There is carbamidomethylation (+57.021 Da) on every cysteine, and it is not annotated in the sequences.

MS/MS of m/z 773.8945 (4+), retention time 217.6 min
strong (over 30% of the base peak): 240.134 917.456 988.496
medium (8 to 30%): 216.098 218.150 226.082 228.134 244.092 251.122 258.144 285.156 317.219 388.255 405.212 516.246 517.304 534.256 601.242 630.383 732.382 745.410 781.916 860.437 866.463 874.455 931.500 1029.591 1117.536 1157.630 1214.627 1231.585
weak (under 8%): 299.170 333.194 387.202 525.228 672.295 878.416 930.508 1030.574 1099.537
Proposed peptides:
1) EKFEPTVFRDTLVQGLNEAGDDLEAVAK picked at isotope +1 [high, 90%]
Mods: none | Theoretical neutral mass: 3090.5510 Da | Bond coverage: 17 of 27 | Source protein: eIF5-mimic protein 1 (BZW2, Q9Y6E2) | Species: Homo sapiens | Residues whose order the peaks leave open: E1-K2, P5-L12, Q14-G15, A27-K28
What each peak is:
216.10  internal NE-CO
218.15  y2
226.08  internal NE-H2O
228.13  internal VQ
240.13  b2-H2O
244.09  internal NE
258.14  b2
285.16  internal VQG
299.17  internal QGL
317.22  y3
387.20  b3-H2O
388.26  y4
405.21  b3
516.25  b4-H2O
517.30  y5
534.26  b4
630.38  y6
732.38  b12++
745.41  y7
781.92  b13++
860.44  y8
874.46  b15++
917.46  y9
988.50  y10
1099.54  y11-H2O
1117.54  y11
1231.59  y12

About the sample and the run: Species: Homo sapiens. Experimental condition: material: cell line; strain: OVSAHO. Proteolytic enzyme: trypsin. Which fragmentation method? HCD.